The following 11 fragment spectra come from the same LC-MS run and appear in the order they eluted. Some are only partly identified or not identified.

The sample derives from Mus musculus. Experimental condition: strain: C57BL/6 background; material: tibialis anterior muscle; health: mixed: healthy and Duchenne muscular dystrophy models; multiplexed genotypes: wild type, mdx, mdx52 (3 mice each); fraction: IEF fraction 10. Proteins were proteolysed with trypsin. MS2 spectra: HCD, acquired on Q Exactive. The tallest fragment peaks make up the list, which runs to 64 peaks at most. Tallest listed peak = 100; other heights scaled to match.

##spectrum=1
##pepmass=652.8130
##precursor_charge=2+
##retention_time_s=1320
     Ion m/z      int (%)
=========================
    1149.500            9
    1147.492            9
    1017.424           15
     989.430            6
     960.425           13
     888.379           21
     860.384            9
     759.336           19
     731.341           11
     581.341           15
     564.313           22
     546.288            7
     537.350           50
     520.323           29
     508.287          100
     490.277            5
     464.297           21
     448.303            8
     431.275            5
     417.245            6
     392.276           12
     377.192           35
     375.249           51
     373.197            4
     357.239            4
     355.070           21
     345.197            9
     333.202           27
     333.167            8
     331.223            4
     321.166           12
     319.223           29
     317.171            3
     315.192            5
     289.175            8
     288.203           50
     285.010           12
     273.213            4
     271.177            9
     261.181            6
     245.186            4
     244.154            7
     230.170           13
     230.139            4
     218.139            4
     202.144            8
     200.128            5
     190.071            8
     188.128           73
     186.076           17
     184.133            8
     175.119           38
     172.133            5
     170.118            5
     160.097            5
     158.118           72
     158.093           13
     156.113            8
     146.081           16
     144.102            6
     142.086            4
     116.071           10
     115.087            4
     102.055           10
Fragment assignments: {"102.055": "immonium E", "158.093": "y(1)-NH3", "175.119": "y(1)", "230.170": "whole tag", "271.177": "y(2)-NH3", "288.203": "y(2)", "345.197": "b(1)", "417.245": "y(3)", "546.288": "y(4)", "731.341": "a(5)", "759.336": "b(5)", "860.384": "a(6)", "888.379": "b(6)", "960.425": "y(8)", "989.430": "a(7)", "1017.424": "b(7)"}
What it could be:
#1 [+229.1629]-DTD[-18.0106]SEEEIR | 55%
#2 [+229.1629]-DTDS[-18.0106]EEEIR | 20%
#3 [+229.1629]-DTDSE[-18.0106]EEIR | 5%
Neutral mass: 1303.611 Da

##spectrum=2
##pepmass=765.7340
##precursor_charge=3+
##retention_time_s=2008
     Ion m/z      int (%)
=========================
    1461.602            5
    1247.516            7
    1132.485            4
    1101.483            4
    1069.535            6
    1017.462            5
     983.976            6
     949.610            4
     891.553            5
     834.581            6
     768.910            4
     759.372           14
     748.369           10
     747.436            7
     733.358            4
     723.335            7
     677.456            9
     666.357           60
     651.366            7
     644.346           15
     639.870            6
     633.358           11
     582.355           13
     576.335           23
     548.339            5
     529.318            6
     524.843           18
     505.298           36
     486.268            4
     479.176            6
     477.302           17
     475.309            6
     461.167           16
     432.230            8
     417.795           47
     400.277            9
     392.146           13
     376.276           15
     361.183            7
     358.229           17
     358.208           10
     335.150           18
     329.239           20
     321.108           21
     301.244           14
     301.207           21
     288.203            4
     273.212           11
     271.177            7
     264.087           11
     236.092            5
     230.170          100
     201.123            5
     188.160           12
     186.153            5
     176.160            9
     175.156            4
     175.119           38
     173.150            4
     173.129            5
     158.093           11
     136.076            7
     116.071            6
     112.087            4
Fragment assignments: {"230.170": "whole tag", "301.244": "a(1)", "329.239": "b(1)", "376.276": "y(1)", "400.277": "b(2)", "417.795": "y(3)²⁺", "475.309": "y(4)²⁺", "524.843": "y(5)²⁺", "529.318": "b(3)", "582.355": "y(6)²⁺", "639.870": "y(7)²⁺", "644.346": "b(4)", "759.372": "b(5)", "768.910": "y(9)²⁺", "834.581": "y(3)", "949.610": "y(4)", "983.976": "y(13)²⁺", "1017.462": "b(7)", "1132.485": "b(8)", "1247.516": "b(9)", "1461.602": "b(11)"}
What it could be:
#1 [+229.1629]-VAEDDE[+14.0157]DDDVDTK[+229.1629]K[+229.1629] | 70%
#2 [+229.1629]-VAEDDED[+14.0157]DDVDTK[+229.1629]K[+229.1629] | 15%
Neutral mass: 2294.180 Da

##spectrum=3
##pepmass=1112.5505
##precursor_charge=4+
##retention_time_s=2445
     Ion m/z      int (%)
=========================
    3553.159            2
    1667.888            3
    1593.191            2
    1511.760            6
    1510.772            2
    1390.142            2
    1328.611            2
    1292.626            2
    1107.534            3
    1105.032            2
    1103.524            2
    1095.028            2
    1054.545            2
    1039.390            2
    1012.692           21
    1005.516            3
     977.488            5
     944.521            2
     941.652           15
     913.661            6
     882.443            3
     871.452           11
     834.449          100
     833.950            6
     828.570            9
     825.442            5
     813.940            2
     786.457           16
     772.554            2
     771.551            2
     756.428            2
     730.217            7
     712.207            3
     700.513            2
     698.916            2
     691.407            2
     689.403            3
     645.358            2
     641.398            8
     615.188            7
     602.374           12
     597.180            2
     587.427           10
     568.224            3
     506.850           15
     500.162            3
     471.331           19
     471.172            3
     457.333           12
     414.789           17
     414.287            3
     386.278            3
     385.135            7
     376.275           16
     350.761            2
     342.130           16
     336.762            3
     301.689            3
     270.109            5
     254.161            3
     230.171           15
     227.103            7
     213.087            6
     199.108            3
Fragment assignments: {"199.108": "int EP-CO", "213.087": "int DP", "227.103": "int EP", "230.171": "whole tag", "254.161": "int PR", "270.109": "int PGD", "301.689": "y(3)²⁺", "342.130": "int PDE", "350.761": "b(2)²⁺", "376.275": "y(1)", "385.135": "int PGDD", "386.278": "b(3)²⁺", "414.789": "b(4)²⁺", "471.172": "int PDEE", "471.331": "b(5)²⁺", "500.162": "int PGDDD", "506.850": "b(6)²⁺", "568.224": "int PDEEP", "587.427": "b(1)", "602.374": "y(3)", "615.188": "int PGDDDD", "641.398": "b(9)²⁺", "689.403": "y(4)", "698.916": "b(10)²⁺", "700.513": "b(2)", "756.428": "b(11)²⁺", "771.551": "b(3)", "772.554": "b(3) M+1", "786.457": "y(5)", "813.940": "b(12)²⁺", "825.442": "y(14)-H2O²⁺", "828.570": "b(4)", "834.449": "y(14)²⁺", "871.452": "b(13)²⁺", "913.661": "a(5)", "941.652": "b(5)", "944.521": "y(7)", "977.488": "b(15)²⁺", "1012.692": "b(6)", "1390.142": "b(22)²⁺", "1667.888": "y(14)"}
What it could be:
#1 [+229.1629]-K[+229.1629]LAGLAPGDDDDDPDEEPEPEDPRAPSSQSAPSPEK[+229.1629] picked at isotope +1 | 99%
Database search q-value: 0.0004
Neutral mass: 4446.173 Da (M+1 peak)

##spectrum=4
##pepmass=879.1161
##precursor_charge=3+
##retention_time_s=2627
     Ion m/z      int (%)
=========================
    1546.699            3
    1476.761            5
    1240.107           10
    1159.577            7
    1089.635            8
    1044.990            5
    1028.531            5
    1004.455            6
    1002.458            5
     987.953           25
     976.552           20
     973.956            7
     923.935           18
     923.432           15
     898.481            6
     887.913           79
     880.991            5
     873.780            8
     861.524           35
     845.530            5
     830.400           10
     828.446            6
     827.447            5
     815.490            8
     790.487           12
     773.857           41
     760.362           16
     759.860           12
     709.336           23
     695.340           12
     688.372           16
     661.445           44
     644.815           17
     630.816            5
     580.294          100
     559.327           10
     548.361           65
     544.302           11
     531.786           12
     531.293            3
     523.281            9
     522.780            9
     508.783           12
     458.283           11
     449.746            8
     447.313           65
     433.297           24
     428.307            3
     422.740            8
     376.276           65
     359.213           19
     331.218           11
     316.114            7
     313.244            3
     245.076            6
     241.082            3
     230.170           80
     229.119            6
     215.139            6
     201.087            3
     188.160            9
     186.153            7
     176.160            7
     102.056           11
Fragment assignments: {"102.056": "immonium E", "201.087": "int AE", "215.139": "int LT", "229.119": "int IN[+0.9840]", "230.170": "whole tag", "245.076": "int ED", "316.114": "int AED", "331.218": "a(1)", "359.213": "b(1)", "376.276": "y(1)", "422.740": "b(5)²⁺", "447.313": "y(2)", "449.746": "b(6)-NH3²⁺", "458.283": "b(2)", "522.780": "b(7)²⁺", "523.281": "b(7)²⁺ M+1", "548.361": "y(3)", "559.327": "b(3)", "580.294": "b(8)²⁺", "644.815": "b(9)²⁺", "661.445": "y(4)", "688.372": "b(4)", "709.336": "b(10)²⁺", "773.857": "b(11)²⁺", "790.487": "y(5)", "827.447": "b(5)-NH3", "830.400": "b(12)²⁺", "861.524": "y(6)", "887.913": "b(13)²⁺", "898.481": "b(6)-NH3", "923.432": "b(14)²⁺", "923.935": "b(14)²⁺ M+1", "976.552": "y(7)", "987.953": "b(15)²⁺", "1089.635": "y(8)", "1159.577": "b(8)", "1476.761": "y(11)", "1546.699": "b(11)"}
What it could be:
#1 [+229.1629]-EVTERAEDEEEIN[+0.9840]AELTAK[+229.1629] | 99%
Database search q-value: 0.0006
Neutral mass: 2634.326 Da

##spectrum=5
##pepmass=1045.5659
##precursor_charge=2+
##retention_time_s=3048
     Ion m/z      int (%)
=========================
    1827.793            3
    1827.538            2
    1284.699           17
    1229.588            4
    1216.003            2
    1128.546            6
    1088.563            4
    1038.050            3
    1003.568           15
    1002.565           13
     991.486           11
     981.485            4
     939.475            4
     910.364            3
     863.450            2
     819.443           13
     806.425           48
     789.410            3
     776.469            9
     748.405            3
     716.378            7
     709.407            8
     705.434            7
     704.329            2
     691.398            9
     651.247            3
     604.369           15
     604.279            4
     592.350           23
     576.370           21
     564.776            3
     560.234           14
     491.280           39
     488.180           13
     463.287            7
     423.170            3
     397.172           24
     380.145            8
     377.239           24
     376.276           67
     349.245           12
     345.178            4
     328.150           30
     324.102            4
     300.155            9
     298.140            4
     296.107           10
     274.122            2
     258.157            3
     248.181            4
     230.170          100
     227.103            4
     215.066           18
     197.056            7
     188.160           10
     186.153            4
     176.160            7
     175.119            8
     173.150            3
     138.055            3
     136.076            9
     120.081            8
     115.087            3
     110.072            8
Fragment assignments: {"120.081": "immonium F", "227.103": "int PE", "230.170": "whole tag", "298.140": "int APE", "349.245": "a(1)", "376.276": "y(1)", "377.239": "b(1)", "463.287": "a(2)", "491.280": "b(2)", "576.370": "a(3)", "592.350": "y(3)", "604.369": "b(3)", "691.398": "b(4)", "705.434": "y(4)", "776.469": "y(5)", "806.425": "b(5)", "863.450": "b(6)", "1002.565": "y(7)", "1003.568": "y(7) M+1", "1088.563": "b(9)", "1284.699": "y(11)"}
What it could be:
#1 [+229.1629]-FNISN[+0.9840]GGPAPEAITDK[+229.1629] | 99%
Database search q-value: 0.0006
Neutral mass: 2089.117 Da

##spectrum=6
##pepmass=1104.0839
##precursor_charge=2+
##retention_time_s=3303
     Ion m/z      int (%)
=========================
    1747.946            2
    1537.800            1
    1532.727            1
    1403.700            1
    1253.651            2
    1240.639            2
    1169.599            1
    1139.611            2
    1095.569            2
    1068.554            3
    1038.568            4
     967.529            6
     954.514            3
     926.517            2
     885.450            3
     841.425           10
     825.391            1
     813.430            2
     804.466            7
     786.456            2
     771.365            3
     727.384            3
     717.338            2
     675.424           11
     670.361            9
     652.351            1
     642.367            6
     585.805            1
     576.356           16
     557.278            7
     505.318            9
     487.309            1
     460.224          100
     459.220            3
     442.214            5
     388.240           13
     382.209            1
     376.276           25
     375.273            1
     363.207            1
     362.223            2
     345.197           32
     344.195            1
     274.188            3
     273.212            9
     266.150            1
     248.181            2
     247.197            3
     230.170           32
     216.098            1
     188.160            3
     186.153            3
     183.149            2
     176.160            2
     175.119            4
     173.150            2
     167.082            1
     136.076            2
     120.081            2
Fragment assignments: -
What it could be: unassigned
Neutral mass: 2206.153 Da

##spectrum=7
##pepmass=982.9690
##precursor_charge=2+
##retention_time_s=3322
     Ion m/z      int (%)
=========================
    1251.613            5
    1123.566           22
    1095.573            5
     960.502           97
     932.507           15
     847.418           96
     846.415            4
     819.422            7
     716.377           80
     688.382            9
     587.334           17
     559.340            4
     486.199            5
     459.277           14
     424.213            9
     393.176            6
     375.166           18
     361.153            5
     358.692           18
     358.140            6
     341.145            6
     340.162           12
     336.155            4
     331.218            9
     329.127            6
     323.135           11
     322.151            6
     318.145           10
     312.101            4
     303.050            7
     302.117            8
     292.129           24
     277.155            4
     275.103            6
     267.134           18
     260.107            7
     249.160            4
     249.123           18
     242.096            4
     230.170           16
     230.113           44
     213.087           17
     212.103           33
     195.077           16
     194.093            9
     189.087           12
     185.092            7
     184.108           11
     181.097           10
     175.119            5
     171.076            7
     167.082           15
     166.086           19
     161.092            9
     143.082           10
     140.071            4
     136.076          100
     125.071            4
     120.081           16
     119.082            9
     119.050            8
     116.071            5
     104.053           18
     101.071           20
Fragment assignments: {"101.071": "immonium Q", "104.053": "immonium M", "120.081": "immonium F", "136.076": "immonium Y", "161.092": "int ST-CO", "166.086": "y(1)", "171.076": "int ST-H2O", "189.087": "int ST", "212.103": "int QT-H2O", "230.113": "int QT", "230.170": "whole tag", "249.123": "y(2)-H2O", "249.160": "int LY-CO", "260.107": "int QM", "267.134": "y(2)", "277.155": "int LY", "292.129": "int YQ", "331.218": "b(1)", "336.155": "y(3)-H2O", "361.153": "int TQM", "375.166": "int YQT-H2O", "393.176": "int YQT", "459.277": "b(2)", "559.340": "a(3)", "587.334": "b(3)", "688.382": "a(4)", "716.377": "b(4)", "819.422": "a(5)", "847.418": "b(5)", "932.507": "a(6)", "960.502": "b(6)", "1095.573": "a(7)", "1123.566": "b(7)", "1251.613": "b(8)"}
What it could be:
#1 [+229.1629]-TQQEMLYQTQMSTF | 99%
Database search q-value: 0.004
Neutral mass: 1963.923 Da

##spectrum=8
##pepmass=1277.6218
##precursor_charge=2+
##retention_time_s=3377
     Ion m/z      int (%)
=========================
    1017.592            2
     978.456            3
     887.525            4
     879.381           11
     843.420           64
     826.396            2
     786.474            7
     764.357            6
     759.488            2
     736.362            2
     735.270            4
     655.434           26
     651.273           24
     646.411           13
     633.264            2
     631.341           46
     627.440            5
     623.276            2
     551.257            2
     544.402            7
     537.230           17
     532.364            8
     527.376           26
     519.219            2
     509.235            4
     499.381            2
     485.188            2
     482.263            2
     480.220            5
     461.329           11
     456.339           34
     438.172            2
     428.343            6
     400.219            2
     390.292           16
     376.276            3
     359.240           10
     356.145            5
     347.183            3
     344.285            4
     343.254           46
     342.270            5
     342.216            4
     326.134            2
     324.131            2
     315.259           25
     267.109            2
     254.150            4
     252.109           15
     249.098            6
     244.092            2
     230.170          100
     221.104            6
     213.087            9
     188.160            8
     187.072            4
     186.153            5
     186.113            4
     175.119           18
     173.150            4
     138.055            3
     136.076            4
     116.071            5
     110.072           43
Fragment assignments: {"136.076": "immonium Y", "175.119": "y(1)", "213.087": "int DP", "230.170": "whole tag", "244.092": "int QD", "315.259": "a(1)", "342.216": "y(3)-NH3", "343.254": "b(1)", "356.145": "int PDE[+14.0157]", "359.240": "y(3)", "428.343": "a(2)", "456.339": "b(2)", "485.188": "int PDE[+14.0157]E", "499.381": "a(3)", "527.376": "b(3)", "627.440": "a(4)", "631.341": "y(5)", "655.434": "b(4)", "786.474": "b(5)", "826.396": "y(7)-NH3", "843.420": "y(7)", "887.525": "b(6)"}
What it could be:
#1 [+229.1629]-ILAQMTGTEYMQDPDE[+14.0157]EALR | 45%
#2 [+229.1629]-ILAQMTGTEYMQDPDEE[+14.0157]ALR | 45%
Neutral mass: 2553.229 Da

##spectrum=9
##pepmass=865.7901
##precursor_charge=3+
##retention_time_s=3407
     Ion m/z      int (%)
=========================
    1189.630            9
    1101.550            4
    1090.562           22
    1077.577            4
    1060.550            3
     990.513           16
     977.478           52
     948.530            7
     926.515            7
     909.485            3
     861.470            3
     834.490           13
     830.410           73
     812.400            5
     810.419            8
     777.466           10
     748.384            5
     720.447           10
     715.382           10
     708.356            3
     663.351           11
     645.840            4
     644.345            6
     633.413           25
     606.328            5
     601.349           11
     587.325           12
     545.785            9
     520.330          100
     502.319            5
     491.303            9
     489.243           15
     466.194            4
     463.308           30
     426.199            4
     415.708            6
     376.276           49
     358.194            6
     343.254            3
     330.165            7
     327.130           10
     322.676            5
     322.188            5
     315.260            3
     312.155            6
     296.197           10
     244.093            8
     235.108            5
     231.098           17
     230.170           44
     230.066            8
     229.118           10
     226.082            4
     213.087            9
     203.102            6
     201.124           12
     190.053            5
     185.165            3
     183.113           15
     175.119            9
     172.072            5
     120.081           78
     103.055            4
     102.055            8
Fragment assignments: {"102.055": "immonium E", "120.081": "immonium F", "172.072": "int NG", "183.113": "int VT-H2O", "201.124": "int VT", "203.102": "int TE-CO", "213.087": "int TE-H2O", "226.082": "int EN-H2O", "229.118": "int EV", "230.170": "whole tag", "231.098": "int TE", "244.093": "int EN", "312.155": "int VTE-H2O", "322.676": "b(3)²⁺", "330.165": "int VTE", "358.194": "b(4)²⁺", "376.276": "y(1)", "415.708": "b(5)²⁺", "463.308": "y(2)", "489.243": "b(6)²⁺", "502.319": "y(3)-H2O", "520.330": "y(3)", "545.785": "b(7)²⁺", "587.325": "b(2)", "633.413": "y(4)", "644.345": "b(3)", "645.840": "b(9)²⁺", "715.382": "b(4)", "720.447": "y(5)", "777.466": "y(6)", "812.400": "b(5)-H2O", "830.410": "b(5)", "834.490": "y(7)", "948.530": "y(8)", "977.478": "b(6)", "1060.550": "y(9)-NH3", "1077.577": "y(9)", "1090.562": "b(7)", "1101.550": "b(19)-H2O²⁺", "1189.630": "b(8)"}
What it could be:
#1 [+229.1629]-EK[+100.0160]GADFLVTEVENGGSLGSK[+229.1629] | 90%
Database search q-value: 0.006
Neutral mass: 2594.348 Da

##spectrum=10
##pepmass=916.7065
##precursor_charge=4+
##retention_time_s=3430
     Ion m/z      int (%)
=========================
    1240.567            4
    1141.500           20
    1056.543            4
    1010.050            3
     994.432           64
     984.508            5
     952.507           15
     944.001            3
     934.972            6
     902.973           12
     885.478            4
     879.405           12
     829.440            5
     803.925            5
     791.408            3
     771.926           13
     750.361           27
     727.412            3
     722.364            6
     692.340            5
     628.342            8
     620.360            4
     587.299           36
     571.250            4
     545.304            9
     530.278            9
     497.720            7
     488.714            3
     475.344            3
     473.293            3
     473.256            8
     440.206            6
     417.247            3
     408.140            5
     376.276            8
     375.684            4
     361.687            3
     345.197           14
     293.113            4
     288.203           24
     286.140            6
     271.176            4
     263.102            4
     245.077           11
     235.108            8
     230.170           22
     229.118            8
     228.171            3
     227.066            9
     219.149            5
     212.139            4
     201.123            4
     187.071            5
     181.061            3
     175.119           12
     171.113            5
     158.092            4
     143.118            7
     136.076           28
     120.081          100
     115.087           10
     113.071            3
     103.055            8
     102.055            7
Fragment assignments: {"102.055": "immonium E", "120.081": "immonium F", "136.076": "immonium Y", "143.118": "int GL-CO", "158.092": "y(1)-NH3", "171.113": "int GL", "175.119": "y(1)", "187.071": "int EG", "201.123": "int TV", "227.066": "int ED-H2O", "229.118": "int VE", "230.170": "whole tag", "235.108": "int DF-CO", "245.077": "int ED", "263.102": "int DF", "271.176": "y(2)-NH3", "286.140": "int VEG", "288.203": "y(2)", "293.113": "int YE", "345.197": "b(1)", "408.140": "int YED", "417.247": "y(3)", "473.256": "b(2)", "473.293": "int DK[+229.1629]", "530.278": "b(3)", "545.304": "y(5)", "587.299": "b(4)", "620.360": "int FDK[+229.1629]", "628.342": "y(6)-CH4SO", "692.340": "y(6)", "722.364": "a(5)", "727.412": "y(7)-CH4SO", "750.361": "b(5)", "771.926": "y(13)-CH4SO²⁺", "791.408": "y(7)", "803.925": "y(13)²⁺", "879.405": "b(6)", "885.478": "y(9)-CH4SO", "902.973": "y(15)-CH4SO²⁺", "934.972": "y(15)²⁺", "952.507": "y(16)-CH4SO²⁺", "984.508": "y(16)²⁺", "994.432": "b(7)", "1056.543": "y(11)-CH4SO", "1141.500": "b(8)", "1240.567": "b(9)"}
What it could be:
#1 [+229.1629]-DQGGYEDFVEGLRVFDK[+229.1629]EGNGTVM[+15.9949]GAELR picked at isotope +1 | 70%
#2 [+229.1629]-DQGGYEDFVEGLRVFDK[+229.1629]EGN[+0.9840]GTVM[+15.9949]GAELR | 15%
Neutral mass: 3662.797 Da (M+1 peak)

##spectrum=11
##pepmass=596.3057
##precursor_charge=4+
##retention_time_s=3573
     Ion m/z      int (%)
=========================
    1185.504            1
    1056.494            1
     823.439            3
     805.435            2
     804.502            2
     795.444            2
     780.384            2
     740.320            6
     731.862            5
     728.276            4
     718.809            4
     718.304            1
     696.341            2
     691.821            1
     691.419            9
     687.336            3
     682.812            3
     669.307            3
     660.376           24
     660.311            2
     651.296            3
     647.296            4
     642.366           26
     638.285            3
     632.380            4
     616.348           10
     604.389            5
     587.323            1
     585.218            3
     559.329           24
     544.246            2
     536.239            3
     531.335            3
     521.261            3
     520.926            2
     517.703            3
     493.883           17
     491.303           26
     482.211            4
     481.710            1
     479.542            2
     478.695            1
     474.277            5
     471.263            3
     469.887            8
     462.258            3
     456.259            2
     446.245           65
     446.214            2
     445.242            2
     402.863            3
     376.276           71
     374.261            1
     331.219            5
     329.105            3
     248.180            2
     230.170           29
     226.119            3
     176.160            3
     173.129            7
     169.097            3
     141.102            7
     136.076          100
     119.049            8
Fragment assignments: {"136.076": "immonium Y", "141.102": "int PA-CO", "169.097": "int PA", "226.119": "int PAG", "230.170": "whole tag", "331.219": "b(1)", "376.276": "y(1)", "446.245": "b(2)", "474.277": "y(2)-NH3", "491.303": "y(2)", "531.335": "a(3)", "559.329": "b(3)", "604.389": "y(3)", "632.380": "a(4)", "642.366": "b(4)-H2O", "660.376": "b(4)", "687.336": "y(10)-H2O²⁺", "691.419": "y(4)", "696.341": "y(10)²⁺", "731.862": "y(11)²⁺", "780.384": "y(12)²⁺", "795.444": "a(5)", "804.502": "y(5)", "805.435": "b(5)-H2O", "823.439": "b(5)"}
What it could be:
#1 [+229.1629]-TDITYPAGFMDVISIDK[+229.1629] and a calcium ion in place of two protons (+37.947 Da), position not fixed by the fragments | 90%
Neutral mass: 2381.194 Da